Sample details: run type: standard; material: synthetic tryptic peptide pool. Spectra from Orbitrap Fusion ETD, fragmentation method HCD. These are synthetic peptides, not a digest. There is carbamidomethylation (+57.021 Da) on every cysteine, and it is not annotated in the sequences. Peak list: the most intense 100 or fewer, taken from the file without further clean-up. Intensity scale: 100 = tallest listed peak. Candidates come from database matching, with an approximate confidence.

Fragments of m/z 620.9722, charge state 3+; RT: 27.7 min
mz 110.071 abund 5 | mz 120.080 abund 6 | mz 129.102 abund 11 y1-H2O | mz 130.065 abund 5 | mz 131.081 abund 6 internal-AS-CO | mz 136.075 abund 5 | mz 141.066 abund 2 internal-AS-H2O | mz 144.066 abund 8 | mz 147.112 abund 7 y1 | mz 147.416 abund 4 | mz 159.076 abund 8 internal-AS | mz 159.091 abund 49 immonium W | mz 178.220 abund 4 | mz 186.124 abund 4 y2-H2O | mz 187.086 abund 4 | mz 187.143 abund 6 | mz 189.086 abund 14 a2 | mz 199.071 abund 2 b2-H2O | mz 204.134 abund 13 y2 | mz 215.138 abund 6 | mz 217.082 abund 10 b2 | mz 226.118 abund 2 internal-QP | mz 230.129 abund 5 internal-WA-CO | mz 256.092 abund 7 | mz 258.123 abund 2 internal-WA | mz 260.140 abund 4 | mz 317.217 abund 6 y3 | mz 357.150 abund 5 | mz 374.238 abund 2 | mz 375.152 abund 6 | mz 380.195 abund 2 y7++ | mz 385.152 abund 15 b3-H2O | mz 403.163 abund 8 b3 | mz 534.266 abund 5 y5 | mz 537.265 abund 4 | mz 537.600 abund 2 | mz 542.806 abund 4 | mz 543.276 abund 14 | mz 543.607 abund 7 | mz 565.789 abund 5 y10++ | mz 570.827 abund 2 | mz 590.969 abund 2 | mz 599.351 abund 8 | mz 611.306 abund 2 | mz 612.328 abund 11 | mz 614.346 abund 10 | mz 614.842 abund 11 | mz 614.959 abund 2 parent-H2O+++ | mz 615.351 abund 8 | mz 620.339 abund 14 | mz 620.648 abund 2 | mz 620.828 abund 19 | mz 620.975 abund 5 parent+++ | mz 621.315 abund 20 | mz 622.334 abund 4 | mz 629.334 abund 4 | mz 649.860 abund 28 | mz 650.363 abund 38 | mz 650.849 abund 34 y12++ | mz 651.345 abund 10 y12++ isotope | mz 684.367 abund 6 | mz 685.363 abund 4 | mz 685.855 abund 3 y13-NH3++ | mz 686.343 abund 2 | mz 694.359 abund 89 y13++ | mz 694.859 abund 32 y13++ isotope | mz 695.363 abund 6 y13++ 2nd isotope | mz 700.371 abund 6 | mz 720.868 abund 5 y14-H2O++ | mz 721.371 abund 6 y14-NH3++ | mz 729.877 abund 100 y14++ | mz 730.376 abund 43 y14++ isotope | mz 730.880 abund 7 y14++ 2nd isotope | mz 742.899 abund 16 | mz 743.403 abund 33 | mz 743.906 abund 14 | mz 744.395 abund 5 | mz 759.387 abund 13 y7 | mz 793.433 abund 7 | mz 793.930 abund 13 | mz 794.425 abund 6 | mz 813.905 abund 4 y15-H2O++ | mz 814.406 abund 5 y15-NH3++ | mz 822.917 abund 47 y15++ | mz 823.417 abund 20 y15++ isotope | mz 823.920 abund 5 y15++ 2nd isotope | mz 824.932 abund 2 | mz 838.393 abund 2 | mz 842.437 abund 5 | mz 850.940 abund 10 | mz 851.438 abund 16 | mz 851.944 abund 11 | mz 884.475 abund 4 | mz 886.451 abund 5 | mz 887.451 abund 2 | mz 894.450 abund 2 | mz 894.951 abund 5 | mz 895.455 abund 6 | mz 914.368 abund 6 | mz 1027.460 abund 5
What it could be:
- DTWASGIRSQPQGCLGK (confident)
Molecular formula: C78H125N25O26S; Mass error: -0.0 ppm; Intensity explained: 56%; Bonds covered: 10 of 16; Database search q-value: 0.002; Precursor neutral mass: 1859.895 Da